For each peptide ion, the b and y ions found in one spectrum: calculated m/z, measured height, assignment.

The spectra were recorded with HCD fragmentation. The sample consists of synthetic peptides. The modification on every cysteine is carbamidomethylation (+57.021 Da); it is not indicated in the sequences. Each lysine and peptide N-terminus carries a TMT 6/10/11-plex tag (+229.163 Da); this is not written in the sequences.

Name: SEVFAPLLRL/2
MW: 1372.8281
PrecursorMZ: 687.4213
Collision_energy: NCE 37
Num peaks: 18
132.10 1 y1
288.20 12 y2
317.20 24 b1
401.29 5 y3
446.24 54 b2
514.37 1 y4
545.31 40 b3
611.42 20 y5
621.87 42 b9++
682.46 15 y6
692.38 54 b4
763.42 100 b5
829.53 22 y7
860.47 5 b6
928.60 21 y8
973.56 25 b7
1057.64 12 y9
1086.64 7 b8

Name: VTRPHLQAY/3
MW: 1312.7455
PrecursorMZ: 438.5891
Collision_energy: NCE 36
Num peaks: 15
182.08 48 y1
253.12 7 y2
293.70 6 b3++
329.24 4 b1
342.22 1 b4++
410.75 100 b5++
430.29 2 b2
467.30 44 b6++
531.32 67 b7++
566.84 4 b8++
586.39 3 b3
631.32 9 y5
683.44 3 b4
820.50 5 b5
933.58 5 b6

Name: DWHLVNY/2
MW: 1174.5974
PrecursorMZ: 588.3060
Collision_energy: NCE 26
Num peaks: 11
182.08 4 y1
296.12 26 y2
345.20 7 b1
391.21 100 b4++
395.19 8 y3
440.75 65 b5++
497.77 67 b6++
531.28 4 b2
668.34 52 b3
781.42 46 b4
880.49 44 b5

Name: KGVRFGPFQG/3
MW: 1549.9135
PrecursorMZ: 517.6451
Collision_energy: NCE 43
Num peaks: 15
204.10 55 y2
294.22 36 b1++
322.73 36 b2++
351.17 9 y3
372.26 100 b3++
448.22 18 y4
450.31 45 b4++
523.85 36 b5++
552.36 91 b6++
587.43 18 b1
600.88 91 b7++
674.42 82 b8++
743.52 9 b3
808.41 9 y7
964.50 36 y9

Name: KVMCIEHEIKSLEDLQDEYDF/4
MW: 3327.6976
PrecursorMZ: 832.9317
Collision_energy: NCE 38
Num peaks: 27
166.09 24 y1
281.11 26 y2
294.22 5 b1++
343.75 6 b2++
409.27 7 b3++
452.92 15 b7+++
489.29 18 b4++
495.94 16 b8+++
545.83 15 b5++
587.43 5 b1
610.35 50 b6++
652.72 34 b10+++
678.88 25 b7++
681.73 16 b11+++
719.42 14 b12+++
743.40 26 b8++
762.44 24 b13+++
799.94 7 b9++
800.78 100 b14+++
838.47 14 b15+++
881.16 11 b16+++
919.50 43 b17+++
962.52 11 b18+++
978.57 7 b10++
1090.65 5 b5
1200.67 8 b14++
1219.69 10 b6

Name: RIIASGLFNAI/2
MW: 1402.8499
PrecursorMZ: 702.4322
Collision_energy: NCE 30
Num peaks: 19
132.10 3 y1
203.14 10 y2
317.18 5 y3
385.76 1 b5++
386.27 3 b1
414.27 3 b6++
464.25 2 y4
470.81 15 b7++
499.36 1 b2
544.34 29 b8++
601.37 100 b9++
612.44 3 b3
636.88 56 b10++
683.48 3 b4
770.51 1 b5
827.53 3 b6
940.61 8 b7
1087.68 6 b8
1201.73 2 b9

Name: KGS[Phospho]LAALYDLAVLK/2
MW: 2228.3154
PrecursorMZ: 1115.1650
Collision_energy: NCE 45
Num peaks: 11
376.28 100 y1
489.36 68 y2
587.43 55 b1
588.43 36 y3
644.45 21 b2
659.47 20 y4
729.39 11 b9++
772.55 26 y5
887.58 10 y6
1050.64 6 y7
1163.72 5 y8

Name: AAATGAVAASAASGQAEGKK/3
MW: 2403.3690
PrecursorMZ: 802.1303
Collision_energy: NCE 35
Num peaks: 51
301.21 31 b1
367.27 3 y2++
372.24 36 b2
376.28 24 y1
395.78 33 y3++
443.28 35 b3
460.30 9 y4++
495.82 13 y5++
544.33 27 b4
559.85 9 y6++
588.36 20 y7++
601.35 34 b5
631.88 26 y8++
667.40 15 y9++
672.39 100 b6
702.91 12 y10++
733.53 6 y2
746.43 18 y11++
771.46 58 b7
781.95 15 y12++
790.56 33 y3
817.47 24 y13++
842.49 42 b8
867.00 12 y14++
902.52 7 y15++
913.53 28 b9
919.60 26 y4
931.03 12 y16++
981.55 12 y17++
990.63 32 y5
1000.56 15 b10
1015.06 5 b19++
1017.07 10 y18++
1052.59 11 y19++
1071.60 7 b11
1118.69 9 y6
1142.64 14 b12
1175.71 33 y7
1229.67 5 b13
1262.75 39 y8
1286.69 3 b14
1333.78 27 y9
1404.82 16 y10
1414.75 4 b15
1485.79 3 b16
1491.85 17 y11
1562.89 12 y12
1614.83 5 b17
1633.93 12 y13
1733.00 3 y14
1804.03 2 y15

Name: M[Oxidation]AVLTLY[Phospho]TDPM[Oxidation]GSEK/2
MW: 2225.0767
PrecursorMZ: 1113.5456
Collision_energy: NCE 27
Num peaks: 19
376.28 19 y1
377.21 9 b1
448.24 6 b2
505.32 5 y2
547.31 23 b3
649.37 7 y4
660.40 22 b4
761.44 8 b5
874.53 10 b6
893.46 100 y6
1008.49 5 y7
1109.53 6 y8
1117.56 4 b7
1218.60 3 b8
1333.63 59 b9
1352.56 7 y9
1465.65 6 y10
1566.70 12 y11
1679.78 7 y12